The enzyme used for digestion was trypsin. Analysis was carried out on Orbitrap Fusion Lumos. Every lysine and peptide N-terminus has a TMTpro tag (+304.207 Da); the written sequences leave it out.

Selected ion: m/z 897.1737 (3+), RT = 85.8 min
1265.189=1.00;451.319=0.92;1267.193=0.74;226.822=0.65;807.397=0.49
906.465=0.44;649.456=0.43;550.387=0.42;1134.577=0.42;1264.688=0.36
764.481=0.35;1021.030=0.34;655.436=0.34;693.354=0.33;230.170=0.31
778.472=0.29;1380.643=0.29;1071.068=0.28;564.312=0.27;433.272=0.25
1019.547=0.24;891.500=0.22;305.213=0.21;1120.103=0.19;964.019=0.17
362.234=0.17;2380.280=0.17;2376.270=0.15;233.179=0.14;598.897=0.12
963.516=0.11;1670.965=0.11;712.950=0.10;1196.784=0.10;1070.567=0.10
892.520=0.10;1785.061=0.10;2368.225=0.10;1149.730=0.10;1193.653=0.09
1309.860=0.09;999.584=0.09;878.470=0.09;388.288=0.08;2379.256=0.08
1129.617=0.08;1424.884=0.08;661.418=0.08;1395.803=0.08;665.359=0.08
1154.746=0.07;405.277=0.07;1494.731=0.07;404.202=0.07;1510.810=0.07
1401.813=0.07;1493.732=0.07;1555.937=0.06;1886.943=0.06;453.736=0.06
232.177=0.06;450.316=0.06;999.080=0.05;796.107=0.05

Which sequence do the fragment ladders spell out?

The precursor at m/z 897.1737, charge 3+, has a neutral mass of 2688.499 Da.

Stepping through the y ions from the C-terminus, beginning from water plus a proton (19.018):
y1 451.319: +432.301 = K(+304.21)
y2 550.387: +99.068 = V
y3 649.456: +99.069 = V
y4 764.481: +115.025 = D
y5 1196.784: +432.303 = K(+304.21)
y6 1309.860: +113.076 = L/I
y7 1424.884: +115.024 = D
y8 1555.937: +131.053 = M
y9 1670.965: +115.028 = D
Delta mass, final y ion to intact peptide (MH+): 1018.54 = a gap that this step does not resolve

b series, N-terminal end first, starting from the mass of a proton (1.007):
b1 362.234: +361.227 = G with the terminal +304.21
b2 433.272: +71.038 = A
b3 564.312: +131.040 = M
b4 693.354: +129.042 = E
b5 807.397: +114.043 = N
b6 906.465: +99.068 = V
b7 1019.547: +113.082 = L/I
b8 1134.577: +115.030 = D
b10 1380.643: +246.066 = a gap, perhaps D + M
b11 1493.732: +113.089 = L/I

So the match is GAMENVIDMDLKDVVK, and its mass works out to 2688.501 Da. Note that the steps do not separate L from I.

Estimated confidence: near certain
Peaks accounted for:
- 451.319: y1 +K
- 550.387: y2 +V
- 649.456: y3 +V
- 764.481: y4 +D
- 1196.784: y5 +K
- 598.897: y5++
- 1309.860: y6 +L
- 655.436: y6++
- 1424.884: y7 +D
- 712.950: y7++
- 1555.937: y8 +M
- 778.472: y8++
- 1670.965: y9 +D
- 892.520: y10++ +I
- 999.080: y12++ +NV
- 362.234: b1 +G
- 433.272: b2 +A
- 564.312: b3 +M
- 693.354: b4 +E
- 807.397: b5 +N
- 906.465: b6 +V
- 1019.547: b7 +I
- 1134.577: b8 +D
- 1380.643: b10 +MD
- 1493.732: b11 +L
- 963.516: b12++ +K
- 1021.030: b13++ +D
- 1070.567: b14++ +V
- 1120.103: b15++ +V
- 405.277: a2
- 665.359: a4
- 878.470: a6
- 891.500: precursor-NH3+++
- 661.418: int DLK
- 305.213: tag ion
- 964.019: b12++ isotope
- 999.584: y12++ isotope
- 1494.731: b11 isotope